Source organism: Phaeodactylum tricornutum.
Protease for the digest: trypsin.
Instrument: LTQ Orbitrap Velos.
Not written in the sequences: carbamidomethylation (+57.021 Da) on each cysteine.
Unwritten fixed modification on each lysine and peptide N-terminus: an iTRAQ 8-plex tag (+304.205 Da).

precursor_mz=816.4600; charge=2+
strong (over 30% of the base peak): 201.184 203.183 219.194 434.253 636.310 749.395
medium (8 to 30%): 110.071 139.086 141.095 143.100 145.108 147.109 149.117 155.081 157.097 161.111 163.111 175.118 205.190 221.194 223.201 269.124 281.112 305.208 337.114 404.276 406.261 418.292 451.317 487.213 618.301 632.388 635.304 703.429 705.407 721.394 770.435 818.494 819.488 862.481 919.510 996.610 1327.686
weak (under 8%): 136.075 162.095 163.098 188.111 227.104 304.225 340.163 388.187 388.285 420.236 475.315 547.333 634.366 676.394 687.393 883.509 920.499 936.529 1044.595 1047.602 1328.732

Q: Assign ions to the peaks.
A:
- y2 +FD, 281.112
- y4 +GK, 770.435
- y5 +L, 883.509
- y6 +I, 996.610
- b1 +E, 434.253
- b3 +SD, 636.310
- b4 +I, 749.395
- b5 +L, 862.481
- b6 +G, 919.510
- b7++ +K, 676.394
- b3-H2O, 618.301
- a1, 406.261

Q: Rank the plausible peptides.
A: ESDILGKFD
P(correct): 99%
Not ruled out: none close

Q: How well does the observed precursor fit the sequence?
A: A theoretical m/z of 816.4587 puts the error at +1.6 ppm.

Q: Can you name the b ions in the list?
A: b1, b3, b4, b5, b6 and b7.

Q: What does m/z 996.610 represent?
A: Assignment for m/z 996.610: y6, i.e. the last 6 residues (ILGKFD), charge 1+.

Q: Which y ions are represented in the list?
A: y2, y4, y5 and y6.